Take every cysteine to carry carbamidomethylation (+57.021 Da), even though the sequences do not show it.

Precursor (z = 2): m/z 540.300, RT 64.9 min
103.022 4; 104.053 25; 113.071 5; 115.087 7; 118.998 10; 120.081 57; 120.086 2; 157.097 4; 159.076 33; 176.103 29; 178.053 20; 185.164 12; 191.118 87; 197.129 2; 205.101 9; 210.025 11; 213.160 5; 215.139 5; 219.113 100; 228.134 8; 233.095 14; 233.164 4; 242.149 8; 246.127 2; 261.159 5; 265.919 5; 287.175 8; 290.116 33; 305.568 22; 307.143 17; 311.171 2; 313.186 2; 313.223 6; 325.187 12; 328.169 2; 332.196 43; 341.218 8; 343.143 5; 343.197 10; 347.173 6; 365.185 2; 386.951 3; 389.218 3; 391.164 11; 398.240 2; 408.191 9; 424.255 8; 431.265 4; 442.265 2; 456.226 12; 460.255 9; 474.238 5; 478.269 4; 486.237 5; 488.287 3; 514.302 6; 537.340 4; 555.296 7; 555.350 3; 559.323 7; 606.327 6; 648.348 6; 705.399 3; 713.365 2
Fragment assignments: 104.053 immonium M, 120.081 immonium F, 157.097 int. VG, 159.076 y(1)-NH3, 176.103 y(1), 185.164 int. LV-CO, 191.118 a(2), 197.129 int. LT-H2O, 205.101 int. TM-CO, 213.160 int. LV, 215.139 int. LT, 219.113 b(2), 228.134 int. VGA, 233.095 int. TM, 233.164 int. FL-CO, 242.149 int. GAL, 261.159 int. FL, 290.116 y(2)-NH3, 307.143 y(2), 332.196 b(3), 341.218 int. LVGA, 343.197 int. GALT, 391.164 y(3)-NH3, 408.191 y(3), 431.265 b(4), 488.287 b(5), 559.323 b(6)
Best match: AFLVGALTMR[+0.9840]
Estimated probability: 0.90
Theoretical neutral mass: 1078.5845 Da; Cleavages seen: 8 of 9; Protein: Cartilage intermediate layer protein 2 (Cilp2, D3Z7H8); Residues: 719-728; Protein's organism: Mus musculus; Precursor neutral mass: 1078.585 Da

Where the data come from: Source organism: Mus musculus. Sample details: treatment: pulsed SILAC heavy lysine diet. Digest: trypsin. Fragmentation method: HCD.